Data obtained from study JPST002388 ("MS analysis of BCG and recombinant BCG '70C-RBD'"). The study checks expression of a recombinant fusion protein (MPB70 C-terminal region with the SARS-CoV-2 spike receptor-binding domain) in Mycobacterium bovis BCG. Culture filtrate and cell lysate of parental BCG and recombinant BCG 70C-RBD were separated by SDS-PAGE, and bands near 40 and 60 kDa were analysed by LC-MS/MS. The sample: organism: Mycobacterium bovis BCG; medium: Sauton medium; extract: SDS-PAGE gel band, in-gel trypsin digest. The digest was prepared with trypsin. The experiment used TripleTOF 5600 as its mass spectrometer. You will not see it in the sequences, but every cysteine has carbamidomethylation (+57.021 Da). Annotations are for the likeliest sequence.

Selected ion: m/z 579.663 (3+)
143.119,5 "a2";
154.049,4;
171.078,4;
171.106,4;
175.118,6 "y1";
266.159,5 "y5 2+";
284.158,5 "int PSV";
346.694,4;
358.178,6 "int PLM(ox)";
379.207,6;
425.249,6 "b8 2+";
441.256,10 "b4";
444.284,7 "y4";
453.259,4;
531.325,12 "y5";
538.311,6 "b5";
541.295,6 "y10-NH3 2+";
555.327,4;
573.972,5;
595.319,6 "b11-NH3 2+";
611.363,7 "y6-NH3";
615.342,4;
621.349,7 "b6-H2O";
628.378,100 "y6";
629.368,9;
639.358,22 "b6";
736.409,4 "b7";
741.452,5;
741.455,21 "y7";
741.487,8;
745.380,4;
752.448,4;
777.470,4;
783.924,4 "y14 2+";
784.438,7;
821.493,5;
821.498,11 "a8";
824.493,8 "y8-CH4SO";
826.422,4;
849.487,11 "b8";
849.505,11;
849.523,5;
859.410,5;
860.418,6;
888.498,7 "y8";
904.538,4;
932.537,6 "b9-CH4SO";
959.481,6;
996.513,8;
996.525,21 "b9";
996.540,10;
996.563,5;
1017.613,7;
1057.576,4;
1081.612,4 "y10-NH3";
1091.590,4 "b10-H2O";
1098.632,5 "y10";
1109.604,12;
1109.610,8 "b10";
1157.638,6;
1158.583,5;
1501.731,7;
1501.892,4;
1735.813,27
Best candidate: AVNRPTPLM(ox)LPSVAVR (confidence 0.99)
Modified residues: oxidation on M9 | Elemental formula: C76H133N23O21S | Monoisotopic mass: 1735.9767 Da | Bond coverage: 11 of 15 | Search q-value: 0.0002 | Neutral mass: 1735.967 Da